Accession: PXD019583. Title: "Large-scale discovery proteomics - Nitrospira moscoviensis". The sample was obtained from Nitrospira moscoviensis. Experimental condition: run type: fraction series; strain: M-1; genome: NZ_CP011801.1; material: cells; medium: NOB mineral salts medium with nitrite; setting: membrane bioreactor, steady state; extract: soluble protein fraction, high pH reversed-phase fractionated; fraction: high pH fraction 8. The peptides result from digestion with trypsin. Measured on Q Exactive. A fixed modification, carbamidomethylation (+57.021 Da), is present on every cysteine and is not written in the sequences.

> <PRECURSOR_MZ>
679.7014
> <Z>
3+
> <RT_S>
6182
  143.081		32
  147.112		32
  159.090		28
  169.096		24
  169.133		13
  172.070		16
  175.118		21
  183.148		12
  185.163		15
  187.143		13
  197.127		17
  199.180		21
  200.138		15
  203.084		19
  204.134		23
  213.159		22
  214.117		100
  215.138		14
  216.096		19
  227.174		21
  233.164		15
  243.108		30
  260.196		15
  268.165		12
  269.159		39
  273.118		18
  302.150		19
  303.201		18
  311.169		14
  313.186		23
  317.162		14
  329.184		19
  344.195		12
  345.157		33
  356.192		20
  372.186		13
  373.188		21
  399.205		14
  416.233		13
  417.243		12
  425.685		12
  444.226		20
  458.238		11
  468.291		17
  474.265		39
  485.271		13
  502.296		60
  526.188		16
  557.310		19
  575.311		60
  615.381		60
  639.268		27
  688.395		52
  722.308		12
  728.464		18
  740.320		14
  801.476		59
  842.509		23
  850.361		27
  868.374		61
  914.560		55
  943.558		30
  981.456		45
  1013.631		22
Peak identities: 147.112 -> y1 +K; 260.196 -> y2 +I; 502.296 -> y5 +GNA; 615.381 -> y6 +I; 728.464 -> y7 +L; 842.509 -> y8 +N; 943.558 -> y9 +T; 526.188 -> b5; 639.268 -> b6 +L; 740.320 -> b7 +T; 868.374 -> b8 +Q; 981.456 -> b9 +I; 485.271 -> y5-NH3; 722.308 -> b7-H2O; 850.361 -> b8-H2O; 425.685 -> b8-H2O++; 243.108 -> internal GNA; 356.192 -> internal IGNA
Best hit: ADSDHLTQILTNLIGNAIK
P(correct): 0.99
Modified residues: none
Elemental formula: C88H149N25O30
Mass error: -3.8 ppm
Backbone bonds with an ion: 12 of 18
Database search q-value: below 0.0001
Protein: histidine kinase (NITMOv2_1865, A0A0K2GBF4)
Species: Nitrospira moscoviensis
Observed mass: 2036.082 Da
Probable second peptide in the scan: AAAMVLIITGNVGK [z=2] - 143.081 -> b2; 204.134 -> y2; 214.117 -> b3; 303.201 -> y3; 345.157 -> b4; 417.243 -> y4; 444.226 -> b5; 474.265 -> y5; 557.310 -> b6; 575.311 -> y6; 688.395 -> y7; 801.476 -> y8; 914.560 -> y9; 1013.631 -> y10